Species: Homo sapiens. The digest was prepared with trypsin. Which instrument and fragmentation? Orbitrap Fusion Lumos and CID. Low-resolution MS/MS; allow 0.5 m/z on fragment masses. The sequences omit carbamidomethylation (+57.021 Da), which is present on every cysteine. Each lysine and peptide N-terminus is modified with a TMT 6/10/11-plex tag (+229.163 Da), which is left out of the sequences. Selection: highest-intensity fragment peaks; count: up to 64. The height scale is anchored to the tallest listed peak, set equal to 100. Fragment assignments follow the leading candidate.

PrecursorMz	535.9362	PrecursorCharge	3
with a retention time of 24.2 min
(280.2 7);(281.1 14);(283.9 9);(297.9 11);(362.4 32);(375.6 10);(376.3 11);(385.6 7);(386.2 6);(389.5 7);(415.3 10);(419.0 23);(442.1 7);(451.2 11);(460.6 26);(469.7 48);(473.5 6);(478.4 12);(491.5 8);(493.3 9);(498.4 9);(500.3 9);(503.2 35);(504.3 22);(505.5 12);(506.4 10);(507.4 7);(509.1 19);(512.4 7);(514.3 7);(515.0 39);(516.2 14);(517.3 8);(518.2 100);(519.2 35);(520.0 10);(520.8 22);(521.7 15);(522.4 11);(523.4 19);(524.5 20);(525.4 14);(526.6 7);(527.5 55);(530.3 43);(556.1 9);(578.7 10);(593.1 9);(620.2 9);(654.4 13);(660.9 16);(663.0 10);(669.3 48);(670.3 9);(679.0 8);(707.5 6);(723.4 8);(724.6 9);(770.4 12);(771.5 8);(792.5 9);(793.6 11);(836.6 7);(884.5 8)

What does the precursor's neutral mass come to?
1604.787 Da = 3 × (m/z − 1.00728).

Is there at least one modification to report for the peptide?
Yes. On the peptide: oxidation on M7 and oxidation on M10.

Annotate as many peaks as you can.
451.2 [y3+]; 522.4 [y4+]; 669.3 [y5+]; 770.4 [y6+]; 385.6 [y6++]; 442.1 [y7++]; 297.9 [b3++]; 723.4 [b4+]; 362.4 [b4++]; 836.6 [b5+]; 419.0 [b5++]; 469.7 [b6++]; 578.7 [b8++]; 707.5 [b10-H2O++]; 530.3 [prec-H2O+++]; 670.3 [y5+ 13C]

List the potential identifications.
HNLELTM[Oxidation]AEM[Oxidation]R
Conf.: almost certain